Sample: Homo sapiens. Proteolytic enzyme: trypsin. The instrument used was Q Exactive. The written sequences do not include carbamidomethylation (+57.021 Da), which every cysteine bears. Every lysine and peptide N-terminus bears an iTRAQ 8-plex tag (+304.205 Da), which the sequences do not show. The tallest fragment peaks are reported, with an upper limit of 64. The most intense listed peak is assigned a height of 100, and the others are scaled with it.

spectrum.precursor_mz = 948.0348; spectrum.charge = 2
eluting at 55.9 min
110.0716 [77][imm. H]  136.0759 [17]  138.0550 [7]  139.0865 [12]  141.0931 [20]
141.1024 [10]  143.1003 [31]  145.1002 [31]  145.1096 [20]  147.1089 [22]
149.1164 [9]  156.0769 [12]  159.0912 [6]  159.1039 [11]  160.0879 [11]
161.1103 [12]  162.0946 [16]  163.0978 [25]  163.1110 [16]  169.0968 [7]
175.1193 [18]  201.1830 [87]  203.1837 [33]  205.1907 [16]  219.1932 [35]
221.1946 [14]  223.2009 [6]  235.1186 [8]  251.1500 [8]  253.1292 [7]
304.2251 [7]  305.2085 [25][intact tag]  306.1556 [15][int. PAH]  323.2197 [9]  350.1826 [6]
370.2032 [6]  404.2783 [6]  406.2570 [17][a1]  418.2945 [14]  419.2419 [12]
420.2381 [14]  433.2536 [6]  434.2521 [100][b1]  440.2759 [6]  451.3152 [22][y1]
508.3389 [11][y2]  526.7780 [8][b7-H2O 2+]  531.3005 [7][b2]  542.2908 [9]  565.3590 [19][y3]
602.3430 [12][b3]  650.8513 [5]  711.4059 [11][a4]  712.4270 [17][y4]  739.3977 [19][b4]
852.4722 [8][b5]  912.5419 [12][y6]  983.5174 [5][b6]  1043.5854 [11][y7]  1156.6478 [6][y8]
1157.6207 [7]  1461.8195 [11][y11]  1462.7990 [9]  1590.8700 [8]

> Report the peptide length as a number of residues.
Its length is 12 residues.

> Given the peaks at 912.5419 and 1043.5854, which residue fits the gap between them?
It works out to 131.0435, which fits methionine (M) (residue mass 131.0405).

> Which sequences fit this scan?
EPAHLMSLFGGK
Conf.: 99%